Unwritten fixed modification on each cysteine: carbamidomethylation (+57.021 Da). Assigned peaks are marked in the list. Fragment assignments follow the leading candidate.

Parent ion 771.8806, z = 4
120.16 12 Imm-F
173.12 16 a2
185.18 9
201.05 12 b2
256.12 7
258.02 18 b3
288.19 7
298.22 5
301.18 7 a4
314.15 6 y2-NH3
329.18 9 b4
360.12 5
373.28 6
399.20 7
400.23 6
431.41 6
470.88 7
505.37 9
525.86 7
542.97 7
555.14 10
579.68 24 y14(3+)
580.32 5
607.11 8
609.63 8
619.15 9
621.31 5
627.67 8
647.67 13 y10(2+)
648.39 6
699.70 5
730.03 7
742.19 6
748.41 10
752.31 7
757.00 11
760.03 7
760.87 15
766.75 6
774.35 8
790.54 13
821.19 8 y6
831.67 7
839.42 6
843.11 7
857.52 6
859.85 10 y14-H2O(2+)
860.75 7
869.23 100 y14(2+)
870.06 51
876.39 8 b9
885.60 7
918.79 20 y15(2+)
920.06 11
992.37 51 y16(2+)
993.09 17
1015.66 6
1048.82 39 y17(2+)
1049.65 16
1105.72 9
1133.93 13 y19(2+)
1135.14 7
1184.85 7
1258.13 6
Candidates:
1. AEGALEFTGLLFVPSMKPFMPMEDDRR (confident)
Mass error: +0.5 ppm; Source protein: Chaperone protein HtpG (htpG, A9W1H7); Location: 264-290; Measured neutral mass: 3083.493 Da

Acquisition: Derived from Methylorubrum extorquens PA1. Proteins were digested with trypsin. Acquisition details: instrument Orbitrap Fusion, fragmentation HCD. Expect fragment mass errors of up to 0.5 m/z.